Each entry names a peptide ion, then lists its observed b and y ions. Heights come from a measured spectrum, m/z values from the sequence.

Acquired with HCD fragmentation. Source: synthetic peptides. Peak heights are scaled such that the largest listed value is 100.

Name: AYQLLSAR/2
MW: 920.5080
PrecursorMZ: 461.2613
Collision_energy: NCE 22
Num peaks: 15
175.119 3 y1
223.640 3 y4++
235.108 41 b2
246.156 8 y2
333.188 46 y3
344.211 33 y6++
363.166 47 b3
425.743 14 y7++
446.272 66 y4
476.250 17 b4
559.356 95 y5
589.334 6 b5
676.366 1 b6
687.415 100 y6
850.478 2 y7

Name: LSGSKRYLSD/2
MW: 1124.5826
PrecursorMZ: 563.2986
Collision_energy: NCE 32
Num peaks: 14
201.123 23 b2
221.077 15 y2
396.722 5 b7++
453.264 10 b8++
463.241 33 y8++
496.780 13 b9++
506.757 100 y9++
653.325 9 y5
781.420 7 y6
792.436 21 b7
868.452 11 y7
905.520 6 b8
925.474 44 y8
1012.506 30 y9

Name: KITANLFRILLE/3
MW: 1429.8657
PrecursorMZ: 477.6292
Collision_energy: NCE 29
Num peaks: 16
148.060 82 y1
242.186 4 b2
261.145 23 y2
264.661 1 b5++
343.234 2 b3
414.271 4 b4
472.787 29 b8++
528.314 6 b5
529.329 59 b9++
585.872 100 b10++
641.398 4 b6
642.414 36 b11++
643.414 17 y5
790.482 13 y6
1057.652 2 b9
1170.736 2 b10

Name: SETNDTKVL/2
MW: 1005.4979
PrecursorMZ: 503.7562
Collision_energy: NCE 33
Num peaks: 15
132.102 36 y1
217.082 100 b2
231.170 18 y2
318.130 10 b3
359.265 20 y3
395.719 5 y7++
432.173 29 b4
460.313 19 y4
547.199 6 b5
575.340 18 y5
648.247 10 b6
689.383 22 y6
776.342 5 b7
790.430 40 y7
875.411 11 b8

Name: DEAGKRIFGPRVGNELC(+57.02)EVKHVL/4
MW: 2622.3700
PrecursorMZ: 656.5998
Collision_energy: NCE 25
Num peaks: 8
542.950 7 b15+++
580.644 4 b16+++
656.356 100 y17+++
798.410 11 b21+++
813.921 11 b15++
831.432 4 b22+++
870.463 7 b16++
884.466 4 y7

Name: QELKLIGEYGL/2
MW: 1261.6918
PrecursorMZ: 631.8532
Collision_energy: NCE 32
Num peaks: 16
132.102 60 y1
189.123 100 y2
258.108 24 b2
352.187 71 y3
371.193 17 b3
456.263 4 b8++
499.287 9 b4
538.251 5 y5
612.372 13 b5
651.335 10 y6
725.456 20 b6
892.514 16 y8
911.520 31 b8
1005.598 22 y9
1074.583 7 b9
1131.604 9 b10

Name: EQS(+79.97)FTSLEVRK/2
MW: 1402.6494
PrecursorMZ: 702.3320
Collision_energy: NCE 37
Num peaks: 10
147.113 12 y1
258.108 9 b2
303.214 16 y2
402.282 40 y3
416.748 6 y7++
531.325 39 y4
644.409 20 y5
731.441 93 y6
832.489 100 y7
979.557 32 y8

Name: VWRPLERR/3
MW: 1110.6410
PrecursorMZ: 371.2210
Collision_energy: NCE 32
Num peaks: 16
166.114 28 y2++
175.119 100 y1
230.635 2 y3++
286.155 8 b2
326.700 5 b5++
331.220 8 y2
335.703 50 y5++
413.754 11 y6++
442.256 11 b3
460.263 6 y3
469.272 6 b7++
506.794 44 y7++
539.309 2 b4
652.393 9 b5
670.399 17 y5
781.436 6 b6

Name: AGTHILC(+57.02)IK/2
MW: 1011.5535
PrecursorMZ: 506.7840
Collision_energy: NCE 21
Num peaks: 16
147.113 21 y1
260.197 10 y2
367.172 20 b4
377.189 4 b7++
392.231 100 y6++
420.228 18 y3
442.755 38 y7++
471.266 23 y8++
480.257 40 b5
533.312 43 y4
593.341 18 b6
646.396 40 y5
753.371 14 b7
783.455 25 y6
866.455 29 b8
884.502 3 y7

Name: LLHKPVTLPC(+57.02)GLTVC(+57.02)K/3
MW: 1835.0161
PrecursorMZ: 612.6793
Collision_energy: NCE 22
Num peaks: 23
147.113 5 y1
227.175 2 b2
307.143 1 y2
364.234 2 b3
395.253 2 b7++
451.795 71 b8++
467.728 100 y8++
492.329 2 b4
500.321 4 b9++
507.260 3 y4
524.270 7 y9++
580.336 7 b10++
665.389 4 b12++
672.854 3 y12++
677.365 9 y6
688.450 2 b6
715.913 1 b13++
736.902 5 y13++
765.447 6 b14++
789.498 2 b7
805.431 14 y14++
902.582 42 b8
934.448 50 y8